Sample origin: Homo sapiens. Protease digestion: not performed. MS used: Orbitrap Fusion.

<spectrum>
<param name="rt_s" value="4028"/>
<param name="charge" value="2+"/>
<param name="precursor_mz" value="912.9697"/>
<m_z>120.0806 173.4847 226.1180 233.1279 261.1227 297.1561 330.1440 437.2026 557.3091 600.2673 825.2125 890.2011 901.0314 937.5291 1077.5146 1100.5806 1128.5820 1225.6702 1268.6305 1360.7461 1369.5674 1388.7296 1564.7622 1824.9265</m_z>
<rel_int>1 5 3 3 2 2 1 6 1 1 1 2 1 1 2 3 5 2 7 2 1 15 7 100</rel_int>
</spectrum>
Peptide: FLPQAPSRQISYPYSA
Confidence in the match: 90%
Alternatives: none close
Calculated monoisotopic mass: 1823.9206 Da
Share of listed intensity explained: 83%
Protein: Homeobox protein Hox-C11 (HOXC11, O43248)
Protein positions: 50-65
Precursor neutral mass: 1823.925 Da
Annotated peaks:
- immonium F, 120.0806
- internal-PQA, 297.1561
- y4, 437.2026
- b5, 557.3091
- y5, 600.2673
- b11, 1225.6702
- y11, 1268.6305
- a12, 1360.7461
- b12, 1388.7296
- y14, 1564.7622
- parent, 1824.9265